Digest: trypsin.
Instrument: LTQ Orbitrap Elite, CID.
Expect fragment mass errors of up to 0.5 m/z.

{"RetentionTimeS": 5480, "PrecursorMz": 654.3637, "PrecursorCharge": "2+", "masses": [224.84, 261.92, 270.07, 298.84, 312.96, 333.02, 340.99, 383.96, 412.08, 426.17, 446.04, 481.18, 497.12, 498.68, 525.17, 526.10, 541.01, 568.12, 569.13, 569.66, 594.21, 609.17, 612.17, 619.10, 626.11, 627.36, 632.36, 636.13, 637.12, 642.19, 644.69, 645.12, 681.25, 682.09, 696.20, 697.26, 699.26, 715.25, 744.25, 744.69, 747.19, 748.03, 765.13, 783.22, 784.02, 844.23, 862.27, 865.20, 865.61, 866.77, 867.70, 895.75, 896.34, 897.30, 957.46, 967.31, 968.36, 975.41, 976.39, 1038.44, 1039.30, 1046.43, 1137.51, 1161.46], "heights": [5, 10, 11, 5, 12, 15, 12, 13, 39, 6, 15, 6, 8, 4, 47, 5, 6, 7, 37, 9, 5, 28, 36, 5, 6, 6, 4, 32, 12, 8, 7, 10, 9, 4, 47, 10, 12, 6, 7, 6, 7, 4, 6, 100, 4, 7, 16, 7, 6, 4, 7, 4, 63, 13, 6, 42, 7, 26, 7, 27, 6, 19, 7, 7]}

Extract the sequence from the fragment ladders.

The precursor, m/z 654.3637 with charge state 2+, has neutral mass 1306.713 Da.

y ladder, starting at 19.018 for water plus a proton, read from the C-terminus:
y2 261.92: +242.90 = maybe D + K/Q, or E + N, or G + W, or R + S; order not shown
y3 333.02: +71.10 = A
y4 446.04: +113.02 = L/I
y5 609.17: +163.13 = Y
y6 696.20: +87.03 = S
y7 783.22: +87.02 = S
y8 896.34: +113.12 = L/I
y9 967.31: +70.97 = A
y10 1038.44: +71.13 = A
y11 1137.51: +99.07 = V
Final y -> MH+: 170.21 = maybe A + V, or G + L/I; order not shown

From a start of one proton (1.007), the b ions read from the N-terminal end:
b(n) 270.07: +269.06 = maybe L/I + R; order not shown
b(n) 340.99: +70.92 = A
b(n) 412.08: +71.09 = A
b(n) 525.17: +113.09 = L/I
b(n) 612.17: +87.00 = S
b(n) 699.26: +87.09 = S
b(n) 862.27: +163.01 = Y
b(n) 975.41: +113.14 = L/I
b(n) 1046.43: +71.02 = A
b(n) 1161.46: +115.03 = D
From the last b ion to the whole peptide (MH+, less water): 128.25 = K/Q

These singly charged ions give only part of the sequence: [170.21]VAALSSYLAD(K/Q). Any L could be I.

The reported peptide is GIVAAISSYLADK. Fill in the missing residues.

170.21: GI, 170.106 by calculation
Whole peptide: calculated 1306.713 Da, measured 1306.713.

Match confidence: 99%
Assigned peaks: 261.92 [y2 +DK] | 333.02 [y3 +A] | 446.04 [y4 +L] | 609.17 [y5 +Y] | 696.20 [y6 +S] | 783.22 [y7 +S] | 896.34 [y8 +I] | 967.31 [y9 +A] | 1038.44 [y10 +A] | 1137.51 [y11 +V] | 569.13 [y11++] | 270.07 [b3 +GIV] | 340.99 [b4 +A] | 412.08 [b5 +A] | 525.17 [b6 +I] | 612.17 [b7 +S] | 699.26 [b8 +S] | 862.27 [b9 +Y] | 975.41 [b10 +L] | 1046.43 [b11 +A] | 1161.46 [b12 +D] | 765.13 [y7-H2O] | 594.21 [b7-H2O] | 681.25 [b8-H2O] | 844.23 [b9-H2O] | 957.46 [b10-H2O] | 645.12 [parent-H2O++] | 526.10 [b6 isotope] | 682.09 [b8-H2O isotope] | 697.26 [y6 isotope] | 784.02 [y7 isotope] | 897.30 [y8 isotope] | 968.36 [y9 isotope] | 976.39 [b10 isotope] | 1039.30 [y10 isotope]